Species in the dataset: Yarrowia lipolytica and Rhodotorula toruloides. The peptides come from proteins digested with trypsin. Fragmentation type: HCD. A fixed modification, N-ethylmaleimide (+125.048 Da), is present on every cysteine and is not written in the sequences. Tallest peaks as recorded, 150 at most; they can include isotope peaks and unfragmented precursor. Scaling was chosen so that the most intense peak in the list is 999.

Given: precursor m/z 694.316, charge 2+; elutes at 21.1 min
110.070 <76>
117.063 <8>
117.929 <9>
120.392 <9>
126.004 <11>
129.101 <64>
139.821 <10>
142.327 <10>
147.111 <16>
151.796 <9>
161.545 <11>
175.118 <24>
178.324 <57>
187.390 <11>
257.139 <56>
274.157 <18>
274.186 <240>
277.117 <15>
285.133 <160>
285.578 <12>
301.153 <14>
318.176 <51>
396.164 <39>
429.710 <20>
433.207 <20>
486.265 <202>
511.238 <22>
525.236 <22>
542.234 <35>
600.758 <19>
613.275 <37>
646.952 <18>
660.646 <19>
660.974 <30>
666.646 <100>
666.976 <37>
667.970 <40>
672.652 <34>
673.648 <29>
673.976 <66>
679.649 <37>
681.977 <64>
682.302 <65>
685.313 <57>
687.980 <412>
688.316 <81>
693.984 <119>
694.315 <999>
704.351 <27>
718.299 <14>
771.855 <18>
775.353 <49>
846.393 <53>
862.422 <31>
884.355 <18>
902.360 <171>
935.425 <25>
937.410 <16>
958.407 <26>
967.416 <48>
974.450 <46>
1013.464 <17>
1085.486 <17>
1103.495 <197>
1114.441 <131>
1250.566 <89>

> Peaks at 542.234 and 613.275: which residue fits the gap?
Between the peaks lies a gap of 71.041, matching alanine (A), for which the residue mass is 71.037.

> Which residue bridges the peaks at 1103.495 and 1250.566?
The spacing comes out at 147.071. That corresponds to phenylalanine (F), residue mass 147.068.

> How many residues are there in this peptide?
The peptide is 12 residues long.

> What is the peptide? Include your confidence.
HFEQASSDPDVR (secure, 99%)

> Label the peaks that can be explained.
y1 at 175.118 | y2 at 274.186 | y4 at 486.265 | y6 at 688.316 | y7 at 775.353 | y8 at 846.393 | y9 at 974.450 | y10 at 1103.495 | y11 at 1250.566 | b2 at 285.133 | b4 at 542.234 | b5 at 613.275 | b8 at 902.360 | b10 at 1114.441 | y10-H2O at 1085.486 | b3-H2O at 396.164 | b8-H2O at 884.355 | a2 at 257.139 | p-H2O 2+ at 685.313 | p 2+ at 694.315 | int FE at 277.117 | imm H at 110.070